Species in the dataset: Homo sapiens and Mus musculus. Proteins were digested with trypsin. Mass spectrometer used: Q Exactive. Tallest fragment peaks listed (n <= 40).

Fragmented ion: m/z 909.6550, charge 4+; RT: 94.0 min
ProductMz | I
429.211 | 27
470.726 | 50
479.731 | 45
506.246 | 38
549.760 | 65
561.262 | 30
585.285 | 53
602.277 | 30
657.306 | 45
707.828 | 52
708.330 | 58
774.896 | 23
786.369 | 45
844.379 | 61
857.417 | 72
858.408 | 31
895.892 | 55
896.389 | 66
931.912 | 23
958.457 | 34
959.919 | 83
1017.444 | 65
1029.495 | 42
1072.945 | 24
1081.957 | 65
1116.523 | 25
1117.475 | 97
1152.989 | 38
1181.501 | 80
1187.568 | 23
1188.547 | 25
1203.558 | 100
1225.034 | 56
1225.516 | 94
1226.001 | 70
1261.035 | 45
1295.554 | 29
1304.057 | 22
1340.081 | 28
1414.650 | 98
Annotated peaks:
- 1203.558: y10
- 602.277: y10²⁺
- 1414.650: y12 +PN
- 707.828: y12²⁺
- 844.379: y15²⁺ +GCL
- 895.892: y16²⁺ +C
- 959.919: y18²⁺ +GA
- 1017.444: y19²⁺ +D
- 1081.957: y20²⁺ +E
- 1117.475: y21²⁺ +A
- 1152.989: y22²⁺ +A
- 1181.501: y23²⁺ +G
- 1225.034: y24²⁺ +S
- 1304.057: y26²⁺ +SA
- 561.262: b5
- 786.369: b8 +PGA
- 857.417: b9 +A
- 429.211: b9²⁺
- 958.457: b10 +T
- 479.731: b10²⁺
- 1029.495: b11 +A
- 1116.523: b12 +S
- 1187.568: b13 +A
- 1072.945: y20-H2O²⁺
- 1295.554: y26-NH3²⁺
- 470.726: b10-H2O²⁺
- 506.246: b11-H2O²⁺
- 549.760: b12-H2O²⁺
- 585.285: b13-H2O²⁺
- 657.306: b15-H2O²⁺
- 708.330: y12²⁺+i
- 896.389: y16²⁺+i
Leading candidate: SSERTPGAATASASGAAEDGACGCLPNPGTFEECHRK
Estimated probability: 90%
Modified residues: none
Matched intensity: 83%
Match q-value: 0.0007
Protein: Mitochondrial import receptor subunit TOM40 homolog (TOMM40, O96008)
Species: Homo sapiens
Order not shown by the fragments: S1-T5, P6-A8, G20-A21, G23-L25, P26-N27, P28-K37